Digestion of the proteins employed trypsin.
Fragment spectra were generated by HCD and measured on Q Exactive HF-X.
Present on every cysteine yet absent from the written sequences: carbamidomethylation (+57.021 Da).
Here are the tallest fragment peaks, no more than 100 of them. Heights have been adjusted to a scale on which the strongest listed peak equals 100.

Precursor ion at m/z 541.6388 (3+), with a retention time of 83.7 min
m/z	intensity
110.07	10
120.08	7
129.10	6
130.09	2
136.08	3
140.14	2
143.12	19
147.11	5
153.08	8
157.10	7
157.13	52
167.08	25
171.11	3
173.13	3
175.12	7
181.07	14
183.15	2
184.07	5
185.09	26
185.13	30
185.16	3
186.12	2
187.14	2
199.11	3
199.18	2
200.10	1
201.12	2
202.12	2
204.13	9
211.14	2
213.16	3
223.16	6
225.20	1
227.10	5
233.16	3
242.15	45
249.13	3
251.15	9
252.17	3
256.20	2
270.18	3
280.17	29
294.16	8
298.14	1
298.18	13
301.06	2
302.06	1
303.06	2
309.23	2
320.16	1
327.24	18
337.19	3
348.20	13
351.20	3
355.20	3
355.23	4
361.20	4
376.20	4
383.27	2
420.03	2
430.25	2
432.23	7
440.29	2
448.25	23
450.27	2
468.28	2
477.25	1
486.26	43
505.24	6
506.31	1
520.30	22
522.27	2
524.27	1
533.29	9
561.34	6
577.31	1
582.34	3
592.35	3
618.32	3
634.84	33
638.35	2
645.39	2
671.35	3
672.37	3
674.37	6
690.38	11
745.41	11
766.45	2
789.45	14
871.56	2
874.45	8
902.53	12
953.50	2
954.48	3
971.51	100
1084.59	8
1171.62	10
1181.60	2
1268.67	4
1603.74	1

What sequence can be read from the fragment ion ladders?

The uncharged mass of the precursor at m/z 541.6388 (3+) is 1621.895 Da.

y series, C-terminal residue first, counted from water plus a proton (19.018):
y1 175.12: +156.10 = R
y2 361.20: +186.08 = W
y3 432.23: +71.03 = A
y? 674.37: +242.14 = a mass that would fit E + L/I, or K + N
y? 745.41: +71.04 = A
y? 874.45: +129.04 = E
y? 971.51: +97.06 = P
y? 1084.59: +113.08 = L/I
y? 1171.62: +87.03 = S
y? 1268.67: +97.05 = P
Delta mass, final y ion to intact peptide (MH+): 354.23 = an open gap

b ladder as read from the N-terminus, with a proton (1.007) as the base:
b2 185.13: +184.12 = a mass that would fit A + L/I
b3 242.15: +57.02 = G
b4 355.23: +113.08 = L/I

Partial sequence: [184.12 Da]GLPSLPEA[242.14 Da]AWR. Read L as L or I.

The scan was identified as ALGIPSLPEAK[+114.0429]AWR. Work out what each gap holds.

AL weighs 184.121, for the gap of 184.12.
K[+114.0429] weighs 242.138, for the gap of 242.14.
Whole peptide: calculated 1621.894 Da, measured 1621.895.

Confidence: 99%
Peak labels:
971.51  y7
157.13  a2
242.15  b3
486.26  y7++
634.84  y10++
185.13  b2
280.17  int. IPS-H2O
185.09  int. PS
167.08  int. PS-H2O
143.12  int. LG-CO
327.24  a4
298.18  int. IPS
745.41  y5
1171.62  y9
874.45  y6
1084.59  y8
175.12  y1
157.10  int. PS-CO
432.23  y3
674.37  y4
227.10  int. PE
355.23  b4
361.20  y2
1268.67  y10
171.11  int. LG
173.13  int. SL-CO
355.20  int. GIPS
954.48  y7-NH3
199.11  int. PE-CO
211.14  int. IP
183.15  int. IP-CO
953.50  y7-H2O
201.12  int. SL
477.25  y7-H2O++
577.31  y9-H2O++
524.27  int. PSLPE
298.14  int. PEA